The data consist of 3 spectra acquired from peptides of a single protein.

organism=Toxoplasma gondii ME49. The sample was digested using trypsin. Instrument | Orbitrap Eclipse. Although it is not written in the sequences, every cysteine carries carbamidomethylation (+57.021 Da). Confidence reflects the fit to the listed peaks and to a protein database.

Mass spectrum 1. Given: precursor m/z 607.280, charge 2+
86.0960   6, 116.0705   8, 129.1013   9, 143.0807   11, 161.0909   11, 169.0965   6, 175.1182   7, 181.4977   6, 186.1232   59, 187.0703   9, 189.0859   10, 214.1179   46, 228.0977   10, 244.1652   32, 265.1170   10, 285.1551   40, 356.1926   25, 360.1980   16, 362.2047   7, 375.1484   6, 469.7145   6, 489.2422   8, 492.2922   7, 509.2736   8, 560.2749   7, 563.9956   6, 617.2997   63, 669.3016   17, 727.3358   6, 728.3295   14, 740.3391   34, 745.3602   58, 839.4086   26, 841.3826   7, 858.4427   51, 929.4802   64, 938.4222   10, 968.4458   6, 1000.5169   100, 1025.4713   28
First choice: STGEVACFGASK, probability 0.99
Annotated peaks: y1-H2O = 129.1013, a2 = 161.0909, b2 = 189.0859, b3-H2O = 228.0977, y4 = 362.2047, b4 = 375.1484, y5 = 509.2736, y6 = 669.3016, y7 = 740.3391, y8 = 839.4086, y9 = 968.4458, y10 = 1025.4713

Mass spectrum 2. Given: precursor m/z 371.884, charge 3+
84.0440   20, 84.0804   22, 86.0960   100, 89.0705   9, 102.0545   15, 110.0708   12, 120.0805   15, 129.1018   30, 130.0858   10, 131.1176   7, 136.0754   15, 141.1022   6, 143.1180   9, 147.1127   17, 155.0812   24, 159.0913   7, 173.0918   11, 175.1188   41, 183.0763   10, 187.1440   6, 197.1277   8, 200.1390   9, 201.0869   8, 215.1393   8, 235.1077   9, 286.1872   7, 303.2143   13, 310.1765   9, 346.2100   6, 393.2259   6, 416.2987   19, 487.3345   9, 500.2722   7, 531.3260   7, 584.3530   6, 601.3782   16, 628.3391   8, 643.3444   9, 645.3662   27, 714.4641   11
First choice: LQNINDIKR, probability 0.99
Annotated peaks: imm(Q-NH3) = 84.0440, imm(K-NH3) = 84.0804, imm(L/I) = 86.0960, y1 = 175.1188, y3-NH3 2+ = 200.1390, y2-NH3 = 286.1872, y2 = 303.2143, y3 = 416.2987, y4 = 531.3260, y5-NH3 = 628.3391, y5 = 645.3662

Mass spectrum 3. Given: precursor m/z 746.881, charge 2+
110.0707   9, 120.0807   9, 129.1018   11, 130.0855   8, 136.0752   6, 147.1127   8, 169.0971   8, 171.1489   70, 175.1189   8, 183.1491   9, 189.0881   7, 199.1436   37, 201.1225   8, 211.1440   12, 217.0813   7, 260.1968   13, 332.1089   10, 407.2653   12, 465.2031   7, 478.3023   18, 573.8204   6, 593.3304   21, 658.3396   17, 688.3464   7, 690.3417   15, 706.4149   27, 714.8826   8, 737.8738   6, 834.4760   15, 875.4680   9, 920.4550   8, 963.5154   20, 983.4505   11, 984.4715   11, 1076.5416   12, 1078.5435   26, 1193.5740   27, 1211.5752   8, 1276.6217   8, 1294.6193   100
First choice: VVTDDEQLDAFLK, probability 0.99
Annotated peaks: imm(F) = 120.0807, y1-H2O = 129.1018, y1-NH3 = 130.0855, y1 = 147.1127, a2 = 171.1489, internal TD-CO = 189.0881, b2 = 199.1436, internal VT = 201.1225, internal TD = 217.0813, y2 = 260.1968, internal TDD = 332.1089, y3 = 407.2653, y4 = 478.3023, y5 = 593.3304, y12-H2O 2+ = 688.3464, y6 = 706.4149, prec-H2O 2+ = 737.8738, y7 = 834.4760, y8 = 963.5154, y9 = 1078.5435, y10 = 1193.5740, y11 = 1294.6193

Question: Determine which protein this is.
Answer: Carbamoylphosphate synthetase (TGME49_215260, S8EZC1).